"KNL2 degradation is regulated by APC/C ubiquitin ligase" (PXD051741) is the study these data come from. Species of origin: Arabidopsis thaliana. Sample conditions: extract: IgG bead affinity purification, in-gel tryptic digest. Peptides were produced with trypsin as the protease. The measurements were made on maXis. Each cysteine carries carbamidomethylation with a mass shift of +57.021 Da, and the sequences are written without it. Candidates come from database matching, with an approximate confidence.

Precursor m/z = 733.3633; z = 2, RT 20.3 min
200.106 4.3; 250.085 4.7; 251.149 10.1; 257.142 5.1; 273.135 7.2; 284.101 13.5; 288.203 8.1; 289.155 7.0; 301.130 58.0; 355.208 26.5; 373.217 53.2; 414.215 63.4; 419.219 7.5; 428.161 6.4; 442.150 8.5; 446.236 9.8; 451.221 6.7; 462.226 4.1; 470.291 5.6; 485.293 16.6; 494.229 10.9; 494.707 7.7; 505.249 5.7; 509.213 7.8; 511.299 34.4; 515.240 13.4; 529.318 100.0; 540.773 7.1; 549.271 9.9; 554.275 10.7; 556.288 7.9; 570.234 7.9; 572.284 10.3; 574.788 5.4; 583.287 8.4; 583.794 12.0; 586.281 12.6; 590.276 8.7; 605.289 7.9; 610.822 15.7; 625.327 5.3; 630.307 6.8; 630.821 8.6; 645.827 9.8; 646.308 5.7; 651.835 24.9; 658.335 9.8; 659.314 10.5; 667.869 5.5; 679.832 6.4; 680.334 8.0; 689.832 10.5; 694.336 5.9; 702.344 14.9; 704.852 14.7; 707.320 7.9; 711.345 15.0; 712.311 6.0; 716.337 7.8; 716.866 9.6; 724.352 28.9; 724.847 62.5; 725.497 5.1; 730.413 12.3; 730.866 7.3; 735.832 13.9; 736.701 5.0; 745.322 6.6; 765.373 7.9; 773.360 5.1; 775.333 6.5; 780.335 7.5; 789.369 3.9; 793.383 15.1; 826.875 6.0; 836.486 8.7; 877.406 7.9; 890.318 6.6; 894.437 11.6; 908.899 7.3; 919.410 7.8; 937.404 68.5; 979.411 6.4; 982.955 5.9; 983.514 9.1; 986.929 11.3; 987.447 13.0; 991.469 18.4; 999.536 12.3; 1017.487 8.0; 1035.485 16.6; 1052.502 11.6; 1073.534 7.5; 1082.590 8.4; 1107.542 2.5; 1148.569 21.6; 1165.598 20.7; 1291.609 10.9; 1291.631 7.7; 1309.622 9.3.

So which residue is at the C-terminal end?
R, that is, arginine.

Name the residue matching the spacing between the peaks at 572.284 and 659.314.
Measured gap 87.030 versus residue mass 87.032: a match to serine (S).

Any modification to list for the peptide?
No modifications to list.

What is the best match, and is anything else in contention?
YHLGTSYDRPTR 99%

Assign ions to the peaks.
y3 at 373.217 | y4 at 529.318 | y7 at 894.437 | y9 at 1052.502 | y10 at 1165.598 | y11++ at 651.835 | b2 at 301.130 | b3 at 414.215 | b5 at 572.284 | b6 at 659.314 | b8 at 937.404 | b11 at 1291.609 | b11++ at 646.308 | y3-H2O at 355.208 | y7-NH3 at 877.406 | y9-NH3 at 1035.485 | y10-NH3 at 1148.569 | y10-NH3++ at 574.788 | b5-H2O at 554.275 | a2 at 273.135 | p-H2O++ at 724.352 | p-NH3++ at 724.847 | internal HL at 251.149

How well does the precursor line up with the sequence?
We calculate m/z 733.3628, so the error is +0.7 ppm.

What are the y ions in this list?
y3, y4, y7, y9, y10 and y11.

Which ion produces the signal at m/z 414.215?
Identity of m/z 414.215: b3 - the first 3 residues (YHL), charge 1+.

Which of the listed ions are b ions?
b2, b3, b5, b6, b8 and b11.